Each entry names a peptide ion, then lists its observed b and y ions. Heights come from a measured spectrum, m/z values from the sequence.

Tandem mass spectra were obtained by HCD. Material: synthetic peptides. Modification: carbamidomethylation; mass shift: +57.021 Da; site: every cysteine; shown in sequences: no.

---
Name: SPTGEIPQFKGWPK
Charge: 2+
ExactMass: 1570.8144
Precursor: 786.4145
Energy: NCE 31
x: [147.113,185.092,244.166,286.140,343.161,430.245,472.204,487.266,494.274,550.816,585.288,615.361,643.848,664.835,694.372,742.898,762.430,890.488,957.468,987.541,1100.625,1142.584,1229.668,1286.689,1328.663,1387.737]
abundance: [44,101,347,43,50,26,420,87,83,23,288,64,57,11,56,90,51,19,19,999,142,23,45,100,106,79]
annotation: ["y1","b2","y2","b3","b4","y3","b5","y4","y8^2+","y9^2+","b6","y5","y11^2+","b12^2+","y12^2+","y13^2+","y6","y7","b9","y8","y9","b11","y10","y11","b12","y12"]

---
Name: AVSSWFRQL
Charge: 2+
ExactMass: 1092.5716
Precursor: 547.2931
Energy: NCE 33
x: [132.102,171.113,258.145,260.160,345.177,375.208,416.262,418.724,563.330,749.409,834.426,836.441,923.473,962.484,1022.542]
abundance: [14,319,49,18,7,24,105,6,347,262,20,236,999,8,11]
annotation: ["y1","b2","b3","y2","b4","y5^2+","y3","y6^2+","y4","y5","b7","y6","y7","b8","y8"]

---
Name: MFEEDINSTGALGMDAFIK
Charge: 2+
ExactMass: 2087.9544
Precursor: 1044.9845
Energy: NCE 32
x: [147.113,260.197,279.116,407.265,408.159,478.302,537.201,593.329,652.228,724.370,765.312,781.391,894.475,965.512,1022.534,1123.582,1210.614,1324.657,1437.741,1552.768,1681.810,1810.853]
abundance: [251,225,499,247,399,465,109,245,559,149,85,677,406,221,673,482,717,999,164,200,124,54]
annotation: ["y1","y2","b2","y3","b3","y4","b4","y5","b5","y6","b6","y7","y8","y9","y10","y11","y12","y13","y14","y15","y16","y17"]

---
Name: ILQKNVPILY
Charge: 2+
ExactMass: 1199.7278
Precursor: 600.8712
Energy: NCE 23
x: [182.081,227.175,295.165,348.724,355.234,397.250,408.249,453.792,483.329,487.787,505.302,510.334,544.329,597.372,604.370,696.440,718.413,793.493,846.508,906.577,974.567,1019.661,1087.651]
abundance: [209,181,675,8,57,238,13,353,18,78,401,591,80,22,13,461,7,78,100,999,266,212,26]
annotation: ["y1","b2","y2","b6^2+","b3","b7^2+","y3","b8^2+","b4","y8^2+","y4","b9^2+","y9^2+","b5","y5","b6","y6","b7","y7","b8","y8","b9","y9"]

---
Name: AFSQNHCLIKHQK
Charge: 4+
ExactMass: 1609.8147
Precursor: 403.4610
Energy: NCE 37
x: [147.113,206.619,219.113,275.171,412.230,532.295,540.325,589.317,653.409,696.862,766.493,926.524,1063.583]
abundance: [254,31,185,454,999,139,499,103,250,136,149,313,57]
annotation: ["y1","y3^2+","b2","y2","y3","y8^2+","y4","y9^2+","y5","y11^2+","y6","y7","y8"]

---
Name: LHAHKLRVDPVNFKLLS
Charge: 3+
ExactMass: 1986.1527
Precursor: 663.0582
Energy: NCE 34
x: [106.050,110.071,219.134,251.150,322.187,410.750,428.767,459.246,535.815,584.341,587.341,633.875,690.897,700.425,764.431,820.493,828.478,885.020,917.545,1070.622]
abundance: [50,594,174,999,341,68,32,87,543,245,82,184,491,57,397,290,188,81,55,168]
annotation: ["y1","immonium H","y2","b2","b3","y7^2+","b7^2+","b4","b9^2+","b10^2+","b5","b11^2+","b12^2+","b6","b13^2+","y7","b14^2+","b15^2+","y8","b9"]

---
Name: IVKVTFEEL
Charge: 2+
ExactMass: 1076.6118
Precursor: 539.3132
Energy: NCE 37
x: [132.102,213.160,261.145,341.255,344.723,390.187,409.245,440.323,541.371,638.303,817.482,865.467,946.524,964.535]
abundance: [999,194,59,63,7,34,10,209,88,17,63,158,51,41]
annotation: ["y1","b2","y2","b3","b6^2+","y3","b7^2+","b4","b5","y5","b7","y7","b8","y8"]

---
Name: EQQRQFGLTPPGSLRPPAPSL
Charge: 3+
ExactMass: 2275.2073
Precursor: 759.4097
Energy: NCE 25
x: [219.134,258.108,316.187,409.201,437.712,494.254,542.268,544.778,546.314,581.329,593.304,594.840,641.831,645.364,670.327,670.341,737.430,817.395,848.450,850.515,874.417,981.021,987.501,994.568,1010.060,1074.090,1088.548,1091.621,1188.674,1289.721]
abundance: [3,4,27,3,11,24,6,29,71,17,23,999,3,24,7,7,10,12,15,8,21,22,51,27,3,6,288,147,131,7]
annotation: ["y2","b2","y3","b6^2+","b7^2+","b8^2+","b4","b9^2+","y11^2+","y6","b10^2+","y12^2+","b11^2+","y13^2+","b5","b12^2+","y7","b6","b15^2+","y8","b7","b18^2+","b8","y10","y19^2+","y20^2+","b9","y11","y12","y13"]

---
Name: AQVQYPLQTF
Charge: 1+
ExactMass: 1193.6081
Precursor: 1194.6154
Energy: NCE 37
x: [166.086,200.103,267.134,299.171,395.193,427.230,590.293,605.329]
abundance: [246,999,76,360,40,52,24,103]
annotation: ["y1","b2","y2","b3","y3","b4","b5","y5"]